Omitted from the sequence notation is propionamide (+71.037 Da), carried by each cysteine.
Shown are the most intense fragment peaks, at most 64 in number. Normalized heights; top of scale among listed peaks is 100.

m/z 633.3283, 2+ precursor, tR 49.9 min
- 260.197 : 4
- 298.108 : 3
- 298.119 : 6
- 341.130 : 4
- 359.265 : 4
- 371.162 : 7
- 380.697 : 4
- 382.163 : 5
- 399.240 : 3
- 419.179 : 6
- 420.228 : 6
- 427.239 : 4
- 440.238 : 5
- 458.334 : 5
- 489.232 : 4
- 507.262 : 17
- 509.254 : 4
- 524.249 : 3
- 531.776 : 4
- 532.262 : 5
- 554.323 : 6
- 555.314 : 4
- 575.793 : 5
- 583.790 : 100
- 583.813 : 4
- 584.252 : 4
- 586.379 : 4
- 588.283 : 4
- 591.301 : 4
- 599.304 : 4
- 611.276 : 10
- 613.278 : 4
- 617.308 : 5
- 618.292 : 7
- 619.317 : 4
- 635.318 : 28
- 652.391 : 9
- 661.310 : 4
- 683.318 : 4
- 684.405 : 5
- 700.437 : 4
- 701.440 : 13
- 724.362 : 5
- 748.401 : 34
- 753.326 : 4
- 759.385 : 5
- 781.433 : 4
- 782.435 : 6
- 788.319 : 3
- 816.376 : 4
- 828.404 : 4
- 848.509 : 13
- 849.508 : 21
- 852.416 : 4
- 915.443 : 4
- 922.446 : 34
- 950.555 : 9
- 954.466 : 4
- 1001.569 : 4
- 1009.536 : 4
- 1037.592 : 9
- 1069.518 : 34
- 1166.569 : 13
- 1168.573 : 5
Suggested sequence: VPFCLQSCVK
Certainty: 99%
Alternatives: n/a
Mods: only the fixed ones; Theoretical neutral mass: 1264.6308 Da; Explained intensity: 52%; Source protein: Glutaminase kidney isoform, mitochondrial (GLS, O94925); Residues: 280-289
Peak identities:
- y3, 420.228
- y4, 507.262
- int PFCL, 532.262
- y9^2, 583.790
- y5-18, 617.308
- y5-17, 618.292
- y5, 635.318
- y6, 748.401
- b6, 759.385
- b7-18, 828.404
- y7, 922.446
- y8, 1069.518
- y9, 1166.569

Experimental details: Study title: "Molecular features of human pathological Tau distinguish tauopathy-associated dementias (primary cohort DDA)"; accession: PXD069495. Taxon: Homo sapiens. The peptides result from digestion with trypsin. Source instrument: timsTOF Pro.